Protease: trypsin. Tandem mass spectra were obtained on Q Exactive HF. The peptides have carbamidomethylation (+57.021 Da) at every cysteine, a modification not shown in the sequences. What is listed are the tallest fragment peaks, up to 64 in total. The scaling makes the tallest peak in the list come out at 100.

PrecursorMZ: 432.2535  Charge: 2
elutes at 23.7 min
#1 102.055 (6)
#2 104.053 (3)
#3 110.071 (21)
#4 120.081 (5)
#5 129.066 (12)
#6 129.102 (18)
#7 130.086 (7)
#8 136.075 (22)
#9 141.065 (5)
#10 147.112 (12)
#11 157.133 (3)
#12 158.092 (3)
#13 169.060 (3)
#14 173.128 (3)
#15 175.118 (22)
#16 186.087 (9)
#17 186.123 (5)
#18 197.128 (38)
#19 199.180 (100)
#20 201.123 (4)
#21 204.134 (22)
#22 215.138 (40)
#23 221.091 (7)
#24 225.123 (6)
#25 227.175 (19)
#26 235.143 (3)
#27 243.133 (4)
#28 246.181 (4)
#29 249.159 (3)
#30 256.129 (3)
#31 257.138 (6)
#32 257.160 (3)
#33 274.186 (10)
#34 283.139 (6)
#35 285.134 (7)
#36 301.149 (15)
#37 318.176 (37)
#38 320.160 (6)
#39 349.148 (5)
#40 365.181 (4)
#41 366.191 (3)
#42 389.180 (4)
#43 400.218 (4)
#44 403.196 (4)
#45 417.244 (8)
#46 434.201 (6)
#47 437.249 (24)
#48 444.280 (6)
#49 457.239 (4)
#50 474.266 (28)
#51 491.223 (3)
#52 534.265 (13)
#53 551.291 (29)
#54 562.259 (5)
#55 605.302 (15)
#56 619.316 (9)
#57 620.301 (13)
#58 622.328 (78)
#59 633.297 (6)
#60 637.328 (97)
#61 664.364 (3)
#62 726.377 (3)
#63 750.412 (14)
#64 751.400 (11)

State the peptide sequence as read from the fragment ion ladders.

Taking the precursor at m/z 432.2535 with its charge of 2+, we get a neutral mass of 862.492 Da.

With water plus a proton (19.018) as the starting point, the y ladder from the C-terminus reads:
y1 147.112: +128.094 = K
y2 204.134: +57.022 = G
y3 318.176: +114.042 = N
y4 417.244: +99.068 = V
y5 474.266: +57.022 = G
y6 637.328: +163.062 = Y
y7 750.412: +113.084 = L/I
The last y ion falls 113.09 short of MH+, which corresponds to L/I

The assignment is IIYGVNGK, and calculation gives its mass as 862.491 Da. Telling L from I takes more than these masses.

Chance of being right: 99%
Ions assigned:
129.102,y(1)-H2O
130.086,y(1)-NH3
136.075,immonium Y
147.112,y(1)
186.123,y(2)-H2O
199.180,a(2)
204.134,y(2)
221.091,internal-YG
227.175,b(2)
301.149,y(3)-NH3
318.176,y(3)
320.160,internal-YGV
400.218,y(4)-NH3
417.244,y(4)
434.201,internal-YGVN
457.239,y(5)-NH3
474.266,y(5)
620.301,y(6)-NH3
637.328,y(6)
750.412,y(7)